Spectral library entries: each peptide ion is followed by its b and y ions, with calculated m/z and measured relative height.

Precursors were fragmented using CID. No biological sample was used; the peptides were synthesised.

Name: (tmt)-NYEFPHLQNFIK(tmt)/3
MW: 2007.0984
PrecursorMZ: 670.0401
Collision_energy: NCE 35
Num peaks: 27
344.213 4 b1
375.739 5 y4++
376.276 45 y1
439.768 1 y5++
489.360 57 y2
496.311 19 y6++
507.276 3 b2
509.253 100 b6++
564.840 18 y7++
565.795 54 b7++
613.366 31 y8++
629.825 72 b8++
636.319 75 b3
686.846 57 b9++
750.471 61 y4
751.422 23 y10++
760.380 65 b10++
783.387 67 b4
816.922 31 b11++
832.954 4 y11++
878.530 51 y5
880.440 13 b5
991.614 22 y6
1017.499 23 b6
1128.673 3 y7
1130.583 6 b7
1225.725 1 y8

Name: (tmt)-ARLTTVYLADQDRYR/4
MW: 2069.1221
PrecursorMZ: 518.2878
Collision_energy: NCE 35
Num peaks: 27
175.119 2 y1
229.158 2 b2++
247.645 18 y3++
305.159 1 y4++
338.182 4 y2
369.188 65 y5++
386.748 3 b5++
400.532 2 y9+++
426.702 2 y6++
436.282 11 b6++
462.220 4 y7++
494.283 2 y3
574.355 21 b8++
578.323 7 b13+++
600.294 17 y9++
609.874 13 b9++
632.677 6 b14+++
649.828 9 y10++
667.388 100 b10++
700.352 7 y11++
731.417 1 b11++
737.369 2 y5
750.876 3 y12++
788.930 14 b12++
807.418 3 y13++
871.556 3 b6
1034.620 2 b7

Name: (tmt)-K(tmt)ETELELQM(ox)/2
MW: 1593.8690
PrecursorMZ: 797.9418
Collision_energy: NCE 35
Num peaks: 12
407.196 1 y3
473.784 6 b4++
530.326 6 b5++
587.428 1 b1
594.847 36 b6++
651.389 36 b7++
715.419 100 b8++
946.561 6 b4
1059.645 6 b5
1188.688 13 b6
1301.772 14 b7
1429.830 1 b8

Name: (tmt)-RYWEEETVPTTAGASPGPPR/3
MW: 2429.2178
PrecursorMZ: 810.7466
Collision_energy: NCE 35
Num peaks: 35
369.224 2 y3
426.246 2 y4
432.732 4 b4++
497.253 9 b5++
506.265 3 y11++
523.299 20 y5
610.331 13 y6
612.298 64 b7++
661.833 79 b8++
681.368 10 y7
710.359 6 b9++
719.370 1 y15++
735.414 2 b3
738.389 42 y8
760.883 10 b10++
783.892 4 y16++
846.925 9 b12++
848.413 1 y17++
864.457 2 b4
910.474 25 y10
954.470 10 b15++
993.499 3 b5
1002.997 1 b16++
1011.522 10 y11
1022.984 2 y19++
1031.508 3 b17++
1108.575 100 y12
1122.542 3 b6
1128.560 3 b19++
1207.643 3 y13
1223.589 8 b7
1308.691 2 y14
1322.658 37 b8
1437.733 1 y15
1566.776 1 y16

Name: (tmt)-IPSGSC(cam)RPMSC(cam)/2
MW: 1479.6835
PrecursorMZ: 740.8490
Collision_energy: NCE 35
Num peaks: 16
266.081 2 y2
343.254 32 b1
494.174 10 y4
527.339 1 b3
569.726 6 y10++
584.361 1 b4
608.312 3 b9++
650.275 2 y5
651.828 7 b10++
671.393 2 b5
831.423 2 b6
897.338 2 y7
954.359 3 y8
987.524 3 b7
1041.391 3 y9
1138.444 100 y10